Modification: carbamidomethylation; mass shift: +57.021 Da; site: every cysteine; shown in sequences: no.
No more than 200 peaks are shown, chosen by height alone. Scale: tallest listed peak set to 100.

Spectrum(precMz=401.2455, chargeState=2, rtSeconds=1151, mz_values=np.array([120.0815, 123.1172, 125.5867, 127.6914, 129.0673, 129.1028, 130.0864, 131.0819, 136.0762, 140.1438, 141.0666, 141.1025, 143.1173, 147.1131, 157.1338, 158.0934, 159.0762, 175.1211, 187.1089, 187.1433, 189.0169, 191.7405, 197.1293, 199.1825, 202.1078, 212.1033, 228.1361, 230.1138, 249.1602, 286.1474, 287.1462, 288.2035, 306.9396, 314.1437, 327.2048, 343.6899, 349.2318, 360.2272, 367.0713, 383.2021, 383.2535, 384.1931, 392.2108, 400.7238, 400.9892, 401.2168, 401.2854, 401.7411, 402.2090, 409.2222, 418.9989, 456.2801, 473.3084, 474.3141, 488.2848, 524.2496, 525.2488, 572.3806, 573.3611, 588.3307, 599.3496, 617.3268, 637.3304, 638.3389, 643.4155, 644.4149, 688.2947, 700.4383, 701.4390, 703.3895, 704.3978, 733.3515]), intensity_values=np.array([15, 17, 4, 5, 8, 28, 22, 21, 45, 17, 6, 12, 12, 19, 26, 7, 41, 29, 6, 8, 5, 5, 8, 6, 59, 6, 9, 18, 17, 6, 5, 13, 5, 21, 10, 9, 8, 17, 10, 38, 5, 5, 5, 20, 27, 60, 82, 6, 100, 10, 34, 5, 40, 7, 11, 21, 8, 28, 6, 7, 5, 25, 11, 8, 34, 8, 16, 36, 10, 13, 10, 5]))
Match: TGAVINVK
Match probability: 99%
PTMs: none | Chemical formula: C35H64N10O11 | Monoisotopic mass: 800.4756 Da | Explained intensity: 28% | Bond coverage: 6 of 7 | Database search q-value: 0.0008 | Observed mass: 800.476 Da | Order not fixed by the main ion series: N6-V7
Fragment assignments: 147.1131 y1, 360.2272 y3, 473.3084 y4, 572.3806 y5, 643.4155 y6, 700.4383 y7, 159.0762 b2, 230.1138 b3, 129.1028 y1-H2O, 130.0864 y1-NH3, 456.2801 y4-NH3, 141.0666 b2-H2O, 212.1033 b3-H2O, 131.0819 a2, 228.1361 int(GAV), 327.2048 int(VIN), 474.3141 y4 13C, 644.4149 y6 13C, 701.4390 y7 13C

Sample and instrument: Digestion: trypsin. Mass spectrometer: LTQ Orbitrap Elite. Fragmentation method: HCD.